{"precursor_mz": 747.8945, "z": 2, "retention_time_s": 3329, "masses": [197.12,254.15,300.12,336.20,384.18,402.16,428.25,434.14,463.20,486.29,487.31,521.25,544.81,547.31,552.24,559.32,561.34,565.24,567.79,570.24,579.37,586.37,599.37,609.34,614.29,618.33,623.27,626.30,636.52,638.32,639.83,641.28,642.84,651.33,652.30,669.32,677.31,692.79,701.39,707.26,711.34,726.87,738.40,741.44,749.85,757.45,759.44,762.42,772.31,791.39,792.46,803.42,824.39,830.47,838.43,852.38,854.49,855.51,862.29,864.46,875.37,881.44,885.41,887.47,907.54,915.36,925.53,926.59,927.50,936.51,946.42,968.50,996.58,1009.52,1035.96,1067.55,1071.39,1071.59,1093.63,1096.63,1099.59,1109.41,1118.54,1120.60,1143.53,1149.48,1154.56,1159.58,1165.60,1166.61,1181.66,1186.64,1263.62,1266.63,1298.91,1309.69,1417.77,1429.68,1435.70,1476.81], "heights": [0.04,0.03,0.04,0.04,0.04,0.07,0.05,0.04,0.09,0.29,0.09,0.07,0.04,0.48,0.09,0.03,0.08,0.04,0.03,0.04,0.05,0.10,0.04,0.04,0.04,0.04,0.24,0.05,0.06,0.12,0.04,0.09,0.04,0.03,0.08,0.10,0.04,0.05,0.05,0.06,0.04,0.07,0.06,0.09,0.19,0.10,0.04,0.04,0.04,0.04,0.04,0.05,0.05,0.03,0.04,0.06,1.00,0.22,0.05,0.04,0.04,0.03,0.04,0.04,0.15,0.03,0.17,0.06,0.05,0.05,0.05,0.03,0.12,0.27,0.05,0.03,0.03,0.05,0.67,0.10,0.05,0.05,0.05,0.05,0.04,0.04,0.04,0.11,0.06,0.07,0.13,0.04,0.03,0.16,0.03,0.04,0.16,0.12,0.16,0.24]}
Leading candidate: EGAGSPAAPGTLPLEK (prob. 0.90)
PTMs: none; Molecular formula: C65H107N17O23; Monoisotopic mass: 1493.7726 Da; Share of listed intensity explained: 39%; Backbone bonds with an ion: 7 of 15; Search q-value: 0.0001; Taxon: Homo sapiens; Order taken from the database: E1-S5, G10-T11, P13-K16
Fragment assignments: {"854.49": "y8", "1093.63": "y11", "547.31": "y11++", "486.29": "y4", "623.27": "b8-H2O", "925.53": "y9", "907.54": "y9-H2O", "996.58": "y10", "757.45": "y7", "552.24": "b7-H2O", "641.28": "b8", "402.16": "b5", "599.37": "y5", "570.24": "b7"}

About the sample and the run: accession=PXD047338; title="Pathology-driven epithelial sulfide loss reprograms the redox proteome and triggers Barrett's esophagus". In terms of species, the sample is from Homo sapiens. Sample conditions: material: esophageal biopsy. The protease used was trypsin. The measurements were made on timsTOF Pro 2.